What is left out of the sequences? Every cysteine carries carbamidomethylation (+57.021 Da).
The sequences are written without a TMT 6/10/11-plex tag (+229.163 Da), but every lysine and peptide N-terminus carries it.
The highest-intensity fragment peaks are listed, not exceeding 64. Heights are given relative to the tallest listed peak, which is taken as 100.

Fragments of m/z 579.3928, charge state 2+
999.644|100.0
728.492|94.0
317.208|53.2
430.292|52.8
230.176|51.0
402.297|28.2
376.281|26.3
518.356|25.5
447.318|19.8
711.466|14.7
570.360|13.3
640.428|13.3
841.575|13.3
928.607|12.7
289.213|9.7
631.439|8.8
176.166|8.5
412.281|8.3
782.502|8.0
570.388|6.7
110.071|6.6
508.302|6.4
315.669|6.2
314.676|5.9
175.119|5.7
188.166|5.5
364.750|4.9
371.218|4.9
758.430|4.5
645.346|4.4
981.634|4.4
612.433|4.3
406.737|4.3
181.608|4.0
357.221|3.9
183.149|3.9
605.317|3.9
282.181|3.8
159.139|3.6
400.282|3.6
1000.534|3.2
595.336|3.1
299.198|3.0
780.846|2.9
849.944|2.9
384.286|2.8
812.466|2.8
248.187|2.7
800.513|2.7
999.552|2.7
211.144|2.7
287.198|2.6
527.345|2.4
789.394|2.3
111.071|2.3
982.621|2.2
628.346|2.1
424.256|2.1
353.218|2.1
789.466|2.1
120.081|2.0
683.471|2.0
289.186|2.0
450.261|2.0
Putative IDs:
- SLPLAAK [99%]
PTMs: only the fixed ones
Theoretical neutral mass: 1156.7585 Da
Error: +10.8 ppm
Bonds covered: 6 of 6
Organism: Escherichia coli
Observed mass: 1156.771 Da
Cleavage: one end was not made by the enzyme
Order taken from the database: none
Identified fragments: 289.213 = a1; 317.208 = b1; 364.750 = y5++; 376.281 = y1; 402.297 = a2; 412.281 = b2-H2O; 430.292 = b2; 447.318 = y2; 518.356 = y3; 527.345 = b3; 570.388 = precursor-H2O++; 612.433 = a4; 631.439 = y4; 640.428 = b4; 683.471 = a5; 711.466 = b5; 728.492 = y5; 782.502 = b6; 841.575 = y6

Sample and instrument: The sample comes from Escherichia coli. DH5-alpha E. coli grown in LB, lysed, trypsin-digested, TMT-labelled and multiplexed with varying carrier proteome and BSA; analysed on Orbitrap Fusion by data-dependent MS2 or SPS-MS3 with real-time search. Sample details: strain: DH5-alpha; material: cell lysate digest; medium: LB broth. Proteolysis: trypsin. The instrument in this experiment was Orbitrap Fusion; ions were fragmented by HCD.